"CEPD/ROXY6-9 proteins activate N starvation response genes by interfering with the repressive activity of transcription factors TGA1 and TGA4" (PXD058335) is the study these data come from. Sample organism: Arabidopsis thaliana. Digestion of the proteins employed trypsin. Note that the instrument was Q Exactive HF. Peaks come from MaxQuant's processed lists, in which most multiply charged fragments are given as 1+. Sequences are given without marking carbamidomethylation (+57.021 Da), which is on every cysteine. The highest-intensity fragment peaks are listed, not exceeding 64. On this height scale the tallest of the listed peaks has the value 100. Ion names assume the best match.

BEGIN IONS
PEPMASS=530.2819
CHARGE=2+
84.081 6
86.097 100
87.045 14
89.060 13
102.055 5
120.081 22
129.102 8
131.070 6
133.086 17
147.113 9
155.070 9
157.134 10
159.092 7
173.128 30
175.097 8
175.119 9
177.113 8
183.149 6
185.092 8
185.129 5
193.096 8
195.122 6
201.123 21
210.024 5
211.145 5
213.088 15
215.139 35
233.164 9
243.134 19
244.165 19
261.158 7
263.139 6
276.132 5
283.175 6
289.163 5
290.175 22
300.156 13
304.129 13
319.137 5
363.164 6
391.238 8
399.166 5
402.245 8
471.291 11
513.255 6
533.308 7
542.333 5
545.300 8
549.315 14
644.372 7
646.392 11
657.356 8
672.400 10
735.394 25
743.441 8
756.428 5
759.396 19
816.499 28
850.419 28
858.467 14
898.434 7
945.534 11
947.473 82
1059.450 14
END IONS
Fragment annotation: [(86.097, "imm(L/I)"), (120.081, "imm(F)"), (304.129, "b2"), (471.291, "y4"), (147.113, "y1"), (657.356, "y6"), (129.102, "y1-18"), (261.158, "y2"), (84.081, "imm(K-17)"), (276.132, "a2"), (542.333, "y5"), (756.428, "y7")]
Match: [Formyl]-FQVDAPLNK (70%); none of these (30%)